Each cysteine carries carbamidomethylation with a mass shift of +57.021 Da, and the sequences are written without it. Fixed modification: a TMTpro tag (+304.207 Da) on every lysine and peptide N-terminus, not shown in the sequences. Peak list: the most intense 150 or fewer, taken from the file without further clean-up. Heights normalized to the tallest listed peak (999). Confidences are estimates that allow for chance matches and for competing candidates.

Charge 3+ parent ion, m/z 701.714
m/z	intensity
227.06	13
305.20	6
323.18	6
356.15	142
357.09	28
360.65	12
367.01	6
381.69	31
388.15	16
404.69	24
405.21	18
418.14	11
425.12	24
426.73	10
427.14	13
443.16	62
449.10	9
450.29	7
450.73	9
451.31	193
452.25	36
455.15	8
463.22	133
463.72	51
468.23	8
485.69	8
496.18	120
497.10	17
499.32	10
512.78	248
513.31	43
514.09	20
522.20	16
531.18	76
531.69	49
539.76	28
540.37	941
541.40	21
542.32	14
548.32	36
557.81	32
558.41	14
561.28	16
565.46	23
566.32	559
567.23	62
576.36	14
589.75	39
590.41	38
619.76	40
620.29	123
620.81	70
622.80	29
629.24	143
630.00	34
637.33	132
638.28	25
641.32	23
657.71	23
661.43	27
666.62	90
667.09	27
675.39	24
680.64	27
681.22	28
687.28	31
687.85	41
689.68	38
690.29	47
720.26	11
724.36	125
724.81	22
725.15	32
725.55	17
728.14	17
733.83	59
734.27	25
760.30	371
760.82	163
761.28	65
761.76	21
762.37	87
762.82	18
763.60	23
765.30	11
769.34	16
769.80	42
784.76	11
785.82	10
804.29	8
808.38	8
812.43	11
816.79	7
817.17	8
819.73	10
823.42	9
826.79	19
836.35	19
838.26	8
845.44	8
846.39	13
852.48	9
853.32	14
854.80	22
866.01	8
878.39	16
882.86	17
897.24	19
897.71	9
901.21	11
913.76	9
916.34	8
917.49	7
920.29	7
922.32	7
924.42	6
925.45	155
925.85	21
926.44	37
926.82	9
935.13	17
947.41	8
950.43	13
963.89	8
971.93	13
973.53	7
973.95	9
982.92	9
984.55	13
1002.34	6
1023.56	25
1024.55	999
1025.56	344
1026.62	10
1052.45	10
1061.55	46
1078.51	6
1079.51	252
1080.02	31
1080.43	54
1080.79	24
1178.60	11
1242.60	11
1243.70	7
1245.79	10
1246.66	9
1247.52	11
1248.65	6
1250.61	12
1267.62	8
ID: GTLWYVPEESADK
Match probability: 99%
Molecular formula: C84[13C]14H149N17[15N]4O29
Bonds covered: 8 of 12
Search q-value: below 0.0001
Protein match: Desferrioxamine E transporter (KY5_2920, A0A291Q8Q3)
Residues: 149-161
Protein's organism: Streptomyces formicae
What each peak is: 451.31 y1, 452.25 y1 M+1, 463.22 b2, 512.78 b6^2+, 540.37 y7^2+, 566.32 y2, 567.23 y2 M+1, 589.75 y8^2+, 620.29 y3-NH3, 637.33 y3, 638.28 y3 M+1, 690.29 b9^2+, 724.36 y4, 733.83 b10^2+, 760.30 b11-H2O^2+, 762.37 b4, 925.45 b5, 1024.55 b6, 1025.56 b6 M+1, 1079.51 y7

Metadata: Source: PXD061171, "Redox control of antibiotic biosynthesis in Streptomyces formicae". The sample analysed here came from Streptomyces formicae. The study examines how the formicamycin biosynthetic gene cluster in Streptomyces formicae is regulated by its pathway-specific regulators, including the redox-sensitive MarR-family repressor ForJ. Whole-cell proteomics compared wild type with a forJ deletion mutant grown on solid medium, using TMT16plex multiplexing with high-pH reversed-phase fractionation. Recorded for this sample: material: whole-cell biomass; medium: SFM agar; time: 5 days growth. The enzyme used for digestion was trypsin. Measured on Orbitrap Eclipse (CID). Expect fragment mass errors of up to 0.5 m/z.